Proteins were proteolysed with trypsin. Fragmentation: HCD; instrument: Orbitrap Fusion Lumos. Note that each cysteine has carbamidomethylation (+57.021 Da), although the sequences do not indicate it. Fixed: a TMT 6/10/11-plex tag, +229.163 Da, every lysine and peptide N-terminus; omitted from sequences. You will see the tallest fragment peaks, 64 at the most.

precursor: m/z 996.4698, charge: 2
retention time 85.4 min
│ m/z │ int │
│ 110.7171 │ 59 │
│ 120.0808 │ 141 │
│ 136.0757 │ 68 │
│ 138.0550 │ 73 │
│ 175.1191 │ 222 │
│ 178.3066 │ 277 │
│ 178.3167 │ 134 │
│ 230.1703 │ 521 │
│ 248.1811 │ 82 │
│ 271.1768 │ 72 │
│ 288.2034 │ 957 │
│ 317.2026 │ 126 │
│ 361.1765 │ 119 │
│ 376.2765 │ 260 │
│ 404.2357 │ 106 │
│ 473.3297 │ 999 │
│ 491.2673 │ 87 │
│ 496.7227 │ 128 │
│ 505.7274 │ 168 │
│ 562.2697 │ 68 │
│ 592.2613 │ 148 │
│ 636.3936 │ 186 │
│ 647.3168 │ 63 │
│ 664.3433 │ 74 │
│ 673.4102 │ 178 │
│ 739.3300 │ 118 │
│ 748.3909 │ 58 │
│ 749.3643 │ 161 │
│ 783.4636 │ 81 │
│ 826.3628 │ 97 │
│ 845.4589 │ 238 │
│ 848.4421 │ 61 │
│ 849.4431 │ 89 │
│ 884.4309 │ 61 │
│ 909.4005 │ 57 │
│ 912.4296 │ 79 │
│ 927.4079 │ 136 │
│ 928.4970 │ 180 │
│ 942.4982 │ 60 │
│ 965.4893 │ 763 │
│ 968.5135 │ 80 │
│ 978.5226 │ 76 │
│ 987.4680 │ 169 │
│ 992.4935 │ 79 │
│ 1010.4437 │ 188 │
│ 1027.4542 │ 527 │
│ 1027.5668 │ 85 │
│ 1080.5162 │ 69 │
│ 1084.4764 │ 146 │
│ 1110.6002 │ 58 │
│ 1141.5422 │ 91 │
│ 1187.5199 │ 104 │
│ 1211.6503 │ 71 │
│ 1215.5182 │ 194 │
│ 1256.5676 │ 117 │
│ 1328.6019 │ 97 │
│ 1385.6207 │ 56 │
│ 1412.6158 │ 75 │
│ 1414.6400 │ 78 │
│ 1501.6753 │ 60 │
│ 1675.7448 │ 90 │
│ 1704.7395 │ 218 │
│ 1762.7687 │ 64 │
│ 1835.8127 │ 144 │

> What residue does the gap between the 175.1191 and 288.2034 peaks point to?
Gap of 113.0843 observed, consistent with residue mass 113.0841 for leucine or isoleucine (L/I).

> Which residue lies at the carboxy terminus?
Arginine [R].

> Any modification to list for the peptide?
None to report.

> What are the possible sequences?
{"SSSSGNYDGMLGFGDLR": "99%"}

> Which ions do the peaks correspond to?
[(175.1191, "y1"), (288.2034, "y2"), (664.3433, "y6"), (965.4893, "y9"), (1080.5162, "y10"), (1414.6400, "y13"), (1501.6753, "y14"), (1675.7448, "y16"), (317.2026, "b1"), (404.2357, "b2"), (491.2673, "b3"), (749.3643, "b6"), (912.4296, "b7"), (1027.4542, "b8"), (1084.4764, "b9"), (1215.5182, "b10"), (1328.6019, "b11"), (1385.6207, "b12"), (1704.7395, "b15"), (271.1768, "y2-17"), (647.3168, "y6-17"), (884.4309, "a7"), (1187.5199, "a10"), (987.4680, "precursor-18^2"), (120.0808, "immonium F"), (136.0757, "immonium Y"), (230.1703, "intact tag")]

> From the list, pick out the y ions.
y1, y2, y6, y9, y10, y13, y14 and y16.

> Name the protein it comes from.
Protein PAT1 homolog (PAT1, Q0WPK4), residues 340 to 356; it is shared, with other genes numbering 2.

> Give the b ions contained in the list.
b1, b2, b3, b6, b7, b8, b9, b10, b11, b12 and b15.